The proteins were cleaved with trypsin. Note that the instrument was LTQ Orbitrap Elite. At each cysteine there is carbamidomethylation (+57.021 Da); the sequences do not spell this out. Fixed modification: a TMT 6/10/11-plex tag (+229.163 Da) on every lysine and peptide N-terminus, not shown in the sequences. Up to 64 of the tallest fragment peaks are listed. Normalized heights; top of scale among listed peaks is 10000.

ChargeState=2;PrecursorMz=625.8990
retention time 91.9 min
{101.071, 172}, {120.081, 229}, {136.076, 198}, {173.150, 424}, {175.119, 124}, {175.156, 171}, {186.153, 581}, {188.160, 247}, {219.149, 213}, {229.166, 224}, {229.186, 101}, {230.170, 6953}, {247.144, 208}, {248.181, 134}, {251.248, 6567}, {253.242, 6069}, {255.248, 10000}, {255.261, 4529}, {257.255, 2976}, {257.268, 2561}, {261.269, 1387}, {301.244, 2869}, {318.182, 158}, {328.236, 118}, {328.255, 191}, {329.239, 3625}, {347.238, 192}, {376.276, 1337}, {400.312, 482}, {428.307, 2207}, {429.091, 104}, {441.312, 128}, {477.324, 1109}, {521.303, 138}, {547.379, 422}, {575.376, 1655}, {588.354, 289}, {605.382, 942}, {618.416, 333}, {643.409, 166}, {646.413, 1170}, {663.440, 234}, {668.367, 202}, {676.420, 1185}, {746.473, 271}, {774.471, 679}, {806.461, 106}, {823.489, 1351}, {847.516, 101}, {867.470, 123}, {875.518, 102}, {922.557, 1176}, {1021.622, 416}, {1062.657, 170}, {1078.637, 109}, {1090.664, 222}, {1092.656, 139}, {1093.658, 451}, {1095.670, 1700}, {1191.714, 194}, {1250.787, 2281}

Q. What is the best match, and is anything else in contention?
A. VVFAQTK
Probability: 99%
Runners-up: none found

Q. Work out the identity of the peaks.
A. 101.071 [immonium Q]; 120.081 [immonium F]; 230.170 [tag ion]; 301.244 [a1]; 318.182 [internal-VFA]; 329.239 [b1]; 376.276 [y1]; 400.312 [a2]; 428.307 [b2]; 477.324 [y2]; 547.379 [a3]; 575.376 [b3]; 588.354 [y3-NH3]; 605.382 [y3]; 618.416 [a4]; 646.413 [b4]; 676.420 [y4]; 746.473 [a5]; 774.471 [b5]; 806.461 [y5-NH3]; 823.489 [y5]; 875.518 [b6]; 922.557 [y6]; 1250.787 [precursor]